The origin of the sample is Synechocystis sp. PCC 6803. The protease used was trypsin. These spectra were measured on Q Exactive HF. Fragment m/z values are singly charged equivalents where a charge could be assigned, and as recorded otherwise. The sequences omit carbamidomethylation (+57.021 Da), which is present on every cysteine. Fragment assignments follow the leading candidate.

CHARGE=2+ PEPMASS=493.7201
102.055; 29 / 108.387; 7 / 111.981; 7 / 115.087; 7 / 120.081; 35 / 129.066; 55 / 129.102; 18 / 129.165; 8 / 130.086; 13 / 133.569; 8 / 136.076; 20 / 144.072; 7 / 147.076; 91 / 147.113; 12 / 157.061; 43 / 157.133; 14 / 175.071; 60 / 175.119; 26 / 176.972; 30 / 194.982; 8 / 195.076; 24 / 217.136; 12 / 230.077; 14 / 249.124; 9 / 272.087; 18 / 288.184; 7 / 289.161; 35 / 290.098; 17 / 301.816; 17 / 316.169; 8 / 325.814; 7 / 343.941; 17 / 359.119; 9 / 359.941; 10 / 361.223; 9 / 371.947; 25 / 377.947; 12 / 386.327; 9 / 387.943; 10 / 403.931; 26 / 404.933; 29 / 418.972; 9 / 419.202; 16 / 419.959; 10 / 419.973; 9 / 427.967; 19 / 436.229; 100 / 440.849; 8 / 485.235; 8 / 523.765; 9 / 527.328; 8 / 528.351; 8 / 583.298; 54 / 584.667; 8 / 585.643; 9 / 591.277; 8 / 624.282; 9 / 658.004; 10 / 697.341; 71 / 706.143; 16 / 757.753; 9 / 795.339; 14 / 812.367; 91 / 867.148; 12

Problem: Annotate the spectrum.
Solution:
- y1, 175.119
- y2, 289.161
- y3, 436.229
- y4, 583.298
- y5, 697.341
- y6, 812.367
- b2, 175.071
- b3, 290.098
- y3-17, 419.202
- y6-17, 795.339
- b2-18, 157.061
- b3-18, 272.087
- a2, 147.076
- DN internal, 230.077
- Imm-F, 120.081

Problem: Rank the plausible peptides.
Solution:
- SSDNFFNR | very strong

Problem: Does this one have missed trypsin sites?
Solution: No missed cleavages.

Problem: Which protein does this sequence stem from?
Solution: Probable glycogen synthase 2 (glgA2, P72623), residues 92 to 99.

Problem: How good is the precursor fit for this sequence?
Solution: Compared with the calculated m/z (493.7200), the error amounts to +0.3 ppm.